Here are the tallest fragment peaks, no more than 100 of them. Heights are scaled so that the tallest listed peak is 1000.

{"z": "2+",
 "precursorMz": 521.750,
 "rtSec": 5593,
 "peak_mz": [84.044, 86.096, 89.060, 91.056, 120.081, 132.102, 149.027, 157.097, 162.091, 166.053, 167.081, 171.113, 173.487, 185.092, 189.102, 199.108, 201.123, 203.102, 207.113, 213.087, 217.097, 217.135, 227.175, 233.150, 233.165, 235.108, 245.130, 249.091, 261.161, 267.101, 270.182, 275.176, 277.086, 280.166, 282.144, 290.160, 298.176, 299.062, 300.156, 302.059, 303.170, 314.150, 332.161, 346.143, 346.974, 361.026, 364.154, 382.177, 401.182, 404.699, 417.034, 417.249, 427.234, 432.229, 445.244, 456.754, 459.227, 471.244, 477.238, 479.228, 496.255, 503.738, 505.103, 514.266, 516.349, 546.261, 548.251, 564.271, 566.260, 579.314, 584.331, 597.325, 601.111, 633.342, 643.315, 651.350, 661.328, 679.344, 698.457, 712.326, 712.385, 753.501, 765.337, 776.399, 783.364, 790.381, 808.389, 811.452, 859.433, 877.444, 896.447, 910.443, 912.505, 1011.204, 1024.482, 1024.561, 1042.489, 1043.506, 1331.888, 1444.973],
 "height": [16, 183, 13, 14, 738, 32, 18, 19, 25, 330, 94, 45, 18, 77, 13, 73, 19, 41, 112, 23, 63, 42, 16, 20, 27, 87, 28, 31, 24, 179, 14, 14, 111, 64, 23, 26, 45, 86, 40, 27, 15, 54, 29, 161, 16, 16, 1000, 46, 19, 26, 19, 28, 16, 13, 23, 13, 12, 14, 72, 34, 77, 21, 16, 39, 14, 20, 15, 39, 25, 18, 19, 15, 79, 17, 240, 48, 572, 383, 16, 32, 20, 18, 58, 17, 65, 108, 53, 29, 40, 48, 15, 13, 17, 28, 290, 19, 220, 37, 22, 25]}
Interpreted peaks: 166.053 = y1 | 267.101 = y2 | 364.154 = y3 | 477.238 = y4 | 564.271 = y5 | 661.328 = y6 | 808.389 = y7 | 235.108 = b2 | 382.177 = b3 | 479.228 = b4 | 566.260 = b5 | 679.344 = b6 | 776.399 = b7 | 877.444 = b8 | 203.102 = y2-CH4SO | 249.091 = y2-H2O | 300.156 = y3-CH4SO | 346.143 = y3-H2O | 459.227 = y4-H2O | 546.261 = y5-H2O | 597.325 = y6-CH4SO | 643.315 = y6-H2O | 790.381 = y7-H2O | 217.097 = b2-H2O | 548.251 = b5-H2O | 859.433 = b8-H2O | 207.113 = a2 | 651.350 = a6 | 1042.489 = parent | 157.097 = PS-CO internal | 167.081 = PS-H2O internal | 171.113 = PT-CO internal | 185.092 = PS internal | 199.108 = PT internal | 201.123 = SL internal | 217.135 = FP-CO internal | 245.130 = FP internal | 280.166 = PSL-H2O internal | 298.176 = PSL internal | 314.150 = SFP-H2O internal | 332.161 = SFP internal | 445.244 = FPSL internal | 86.096 = Imm-L/I | 120.081 = Imm-F
Rank 1: FSFPSLPTM(+15.99), probability 0.99
Elemental formula: C49H71N9O14S
Calculated mass: 1041.4841 Da
Explained intensity: 76%
Bonds covered: 7 of 8
Taxon: Homo sapiens
Observed mass: 1041.485 Da

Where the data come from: Taxon: Homo sapiens. Recorded for this sample: run type: fraction series; strain: SK-N-MC expressing HLA-A*02:01; material: cells; health: Ewing sarcoma; treatment: untreated; extract: HLA class I peptides (bb7.2 immunoprecipitation); fraction: 8. Peptides analyzed as is, no protease digest. Analysis was carried out on Orbitrap Fusion.